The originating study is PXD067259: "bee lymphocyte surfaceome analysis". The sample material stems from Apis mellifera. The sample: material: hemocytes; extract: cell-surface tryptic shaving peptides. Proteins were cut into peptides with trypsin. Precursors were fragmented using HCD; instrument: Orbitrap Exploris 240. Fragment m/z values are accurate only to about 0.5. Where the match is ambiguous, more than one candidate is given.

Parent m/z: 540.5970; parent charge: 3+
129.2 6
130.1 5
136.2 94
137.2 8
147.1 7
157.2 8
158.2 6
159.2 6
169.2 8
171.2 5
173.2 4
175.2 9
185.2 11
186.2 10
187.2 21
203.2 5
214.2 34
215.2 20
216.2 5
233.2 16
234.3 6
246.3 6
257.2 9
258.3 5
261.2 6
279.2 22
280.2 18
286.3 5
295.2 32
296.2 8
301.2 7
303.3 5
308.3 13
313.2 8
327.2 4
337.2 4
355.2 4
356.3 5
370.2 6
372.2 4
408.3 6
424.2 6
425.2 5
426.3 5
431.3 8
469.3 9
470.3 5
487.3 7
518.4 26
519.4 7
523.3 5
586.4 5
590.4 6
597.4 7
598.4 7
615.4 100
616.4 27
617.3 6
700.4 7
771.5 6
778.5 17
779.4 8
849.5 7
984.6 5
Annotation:
imm(Y) 136.2
y1-H2O 157.2
y1 175.2
a2 187.2
y2-H2O 214.2
y3 303.3
y6++ 308.3
y4 431.3
b5-H2O 469.3
b5 487.3
y5 518.4
y5 isotope 519.4
b6 586.4
y6-H2O 597.4
y6 615.4
y6 isotope 616.4
b7 700.4
b8 771.5
y7 778.5
y7 isotope 779.4
y8 849.5
Call: VDANSVNAAYPSQAGR
Confidence: 99%
Close rivals: none found
PTMs: none
Molecular formula: C67H106N22O25
Calculated monoisotopic mass: 1618.7699 Da
Matched intensity: 56%
Bonds covered: 10 of 15
Protein match: Collagen alpha-1(IV) chain isoform X1 (LOC725926, A0A7M7G9D4)
Taxon: Apis mellifera
Observed mass: 1618.769 Da
Order not shown by the fragments: V1-S5, A14-G15